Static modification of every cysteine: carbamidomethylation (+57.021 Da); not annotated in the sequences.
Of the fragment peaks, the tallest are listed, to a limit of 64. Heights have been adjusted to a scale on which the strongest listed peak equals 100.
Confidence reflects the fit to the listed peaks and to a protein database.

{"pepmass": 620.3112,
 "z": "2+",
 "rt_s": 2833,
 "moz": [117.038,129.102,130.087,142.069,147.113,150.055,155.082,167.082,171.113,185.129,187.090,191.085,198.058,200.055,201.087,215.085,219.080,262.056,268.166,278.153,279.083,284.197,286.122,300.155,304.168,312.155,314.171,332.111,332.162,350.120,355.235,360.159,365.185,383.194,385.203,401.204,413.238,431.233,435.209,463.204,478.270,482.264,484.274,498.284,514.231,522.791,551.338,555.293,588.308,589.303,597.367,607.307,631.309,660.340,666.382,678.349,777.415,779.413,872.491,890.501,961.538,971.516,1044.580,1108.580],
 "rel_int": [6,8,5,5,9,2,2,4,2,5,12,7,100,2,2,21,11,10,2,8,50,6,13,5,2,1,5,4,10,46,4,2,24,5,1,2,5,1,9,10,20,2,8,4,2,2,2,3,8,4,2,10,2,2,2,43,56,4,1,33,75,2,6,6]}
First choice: MM[Oxidation]ALVAELSMK
Estimated confidence: very likely, 95%
PTMs: oxidation on M2; Backbone bonds with an ion: 10 of 10; From protein: Coiled-coil domain-containing protein 146 (CCDC146, Q8IYE0)
What each peak is:
129.102: y1-18
130.087: y1-17
147.113: y1
171.113: int. VA
185.129: int. AL
191.085: int. M[Oxidation]A-28
201.087: int. AE
215.085: b2-64
219.080: int. M[Oxidation]A
278.153: y2
279.083: b2
284.197: int. ALV
286.122: b3-64
300.155: int. VAE
314.171: int. AEL
332.111: b3-18
332.162: int. M[Oxidation]AL
350.120: b3
355.235: int. ALVA
365.185: y3
401.204: int. AELS
413.238: int. LVAE
431.233: int. M[Oxidation]ALV
435.209: a4
463.204: b4
478.270: y4
588.308: precursor-64(2+)
589.303: y5-18
607.307: y5
660.340: y6-18
678.349: y6
777.415: y7
872.491: y8-18
890.501: y8
961.538: y9
1044.580: y10-64
1108.580: y10

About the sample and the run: The sample originates from Homo sapiens. Digestion protease: trypsin. The experiment used HCD for fragmentation.